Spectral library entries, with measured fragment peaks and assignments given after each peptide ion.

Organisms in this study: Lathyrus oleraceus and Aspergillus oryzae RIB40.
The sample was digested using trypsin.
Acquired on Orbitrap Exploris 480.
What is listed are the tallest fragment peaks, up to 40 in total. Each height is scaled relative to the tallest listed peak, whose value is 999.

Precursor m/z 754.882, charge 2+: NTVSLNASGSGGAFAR
* 132.762,65
* 157.134,208
* 169.134,71
* 173.129,72 internal TV-CO
* 185.128,111
* 188.104,72 a2
* 198.088,170 b2-H2O
* 201.124,60 internal TV
* 201.622,67
* 204.089,65
* 212.104,99
* 216.098,240 b2
* 226.082,90
* 244.094,179
* 297.157,107 b3-H2O
* 299.172,236 internal LNA
* 312.521,62
* 315.166,117 b3
* 325.189,167
* 332.195,77
* 341.056,73
* 384.188,85 b4-H2O
* 428.218,93
* 541.287,124
* 665.330,86 y7
* 700.369,65 b7
* 722.363,161 y8
* 757.383,999
* 809.392,247 y9
* 880.431,257 y10
* 977.404,92
* 994.470,330 y11
* 1081.563,499
* 1107.564,173 y12
* 1194.583,438 y13
Match confidence: 0.90

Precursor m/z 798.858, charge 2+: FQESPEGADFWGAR
* 120.081,839 imm(F)
* 165.102,394
* 169.098,86
* 175.120,189 y1
* 244.074,73
* 256.127,96
* 258.108,86 internal QE
* 259.109,201 b2-NH3
* 268.165,95
* 272.070,196
* 276.134,612 b2
* 290.080,193
* 303.177,71 y3
* 315.203,109
* 345.143,78 internal QES
* 385.151,79
* 387.272,187
* 405.176,253 b3
* 472.179,79
* 512.234,77
* 553.256,172 y10^2
* 573.333,229
* 636.327,166 y5
* 751.355,123 y6
* 781.426,83
* 782.403,126
* 869.436,66
* 879.409,260 y8
* 944.969,83
* 953.498,203
* 953.987,142
* 997.003,77
* 1008.448,143 y9
* 1105.507,999 y10
* 1105.795,67
* 1192.545,381 y11
* 1303.587,91 y12-H2O
* 1304.557,65 y12-NH3
* 1321.582,459 y12
* 1525.713,80
Match confidence: 0.99

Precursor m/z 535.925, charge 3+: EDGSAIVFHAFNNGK
* 120.081,291 imm(F)
* 129.103,177 y1-H2O
* 130.086,155 y1-NH3
* 136.076,138
* 145.061,114
* 147.114,266 y1
* 149.045,288
* 157.134,197
* 159.093,135
* 181.061,190
* 185.129,143
* 185.165,99
* 199.073,187
* 221.086,173
* 223.064,124
* 227.067,371 b2-H2O
* 235.108,687
* 281.051,610
* 285.135,138
* 299.062,999
* 325.116,195
* 335.100,135
* 353.110,333
* 359.031,177
* 371.119,157 b4-H2O
* 372.223,128
* 394.195,456 y7^2
* 396.155,119
* 415.037,636
* 467.733,203 y8^2
* 503.109,261
* 517.264,308 y9^2
* 573.806,176 y10^2
* 579.293,222 y5
* 609.328,218 y11^2
* 650.333,467 y6
* 787.380,280 y7
* 820.478,108
* 934.452,270 y8
* 1033.520,153 y9
Match confidence: 0.99

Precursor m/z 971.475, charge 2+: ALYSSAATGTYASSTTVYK
* 136.076,854 imm(Y)
* 147.113,110 y1
* 157.134,265 a2
* 185.129,300 b2
* 251.103,146 internal YS
* 299.135,72
* 310.176,282 y2
* 317.145,78 internal SSAA
* 320.124,97
* 325.189,93
* 348.192,198 b3
* 390.205,67
* 409.245,75 y3
* 412.223,68
* 435.232,99
* 480.205,65
* 483.260,71
* 504.247,95 b5-H2O
* 510.294,119 y4
* 547.284,65
* 575.281,170 b6-H2O
* 593.293,134 b6
* 611.342,81 y5
* 646.325,78 b7-H2O
* 664.333,93 b7
* 698.374,158 y6
* 747.362,74 b8-H2O
* 785.405,262 y7
* 856.443,345 y8
* 1019.505,333 y9
* 1120.552,247 y10
* 1177.573,905 y11
* 1260.619,99 y12-H2O
* 1278.622,999 y12
* 1331.652,171 y13-H2O
* 1349.661,792 y13
* 1420.699,355 y14
* 1507.729,300 y15
* 1594.765,338 y16
* 1757.847,63
Match confidence: 0.99